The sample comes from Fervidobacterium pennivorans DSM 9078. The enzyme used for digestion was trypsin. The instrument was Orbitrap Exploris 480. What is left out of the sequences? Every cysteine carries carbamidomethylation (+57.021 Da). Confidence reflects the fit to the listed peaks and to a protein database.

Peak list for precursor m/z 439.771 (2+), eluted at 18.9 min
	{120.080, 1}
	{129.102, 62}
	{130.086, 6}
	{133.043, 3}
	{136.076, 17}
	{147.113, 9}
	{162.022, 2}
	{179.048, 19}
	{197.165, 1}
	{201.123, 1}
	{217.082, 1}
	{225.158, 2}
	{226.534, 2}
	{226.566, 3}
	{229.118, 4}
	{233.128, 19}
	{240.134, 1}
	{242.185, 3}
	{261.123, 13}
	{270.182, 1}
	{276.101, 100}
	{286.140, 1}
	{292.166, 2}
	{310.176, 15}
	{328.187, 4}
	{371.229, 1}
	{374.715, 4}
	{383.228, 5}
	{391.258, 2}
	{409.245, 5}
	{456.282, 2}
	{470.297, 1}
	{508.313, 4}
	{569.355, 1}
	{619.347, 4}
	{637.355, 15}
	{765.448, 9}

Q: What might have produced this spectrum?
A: LKEVVYK, 0.99

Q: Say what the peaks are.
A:
y1-H2O+: 129.102
y1-NH3+: 130.086
imm(Y): 136.076
y1+: 147.113
b2-NH3+: 225.158
b2+: 242.185
y2-H2O+: 292.166
y2+: 310.176
internal EVV: 328.187
b3+: 371.229
y6-NH3++: 374.715
y6++: 383.228
y3+: 409.245
internal KEVV: 456.282
b4+: 470.297
y4+: 508.313
y5-H2O+: 619.347
y5+: 637.355
y6+: 765.448

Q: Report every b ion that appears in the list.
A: b2, b3 and b4.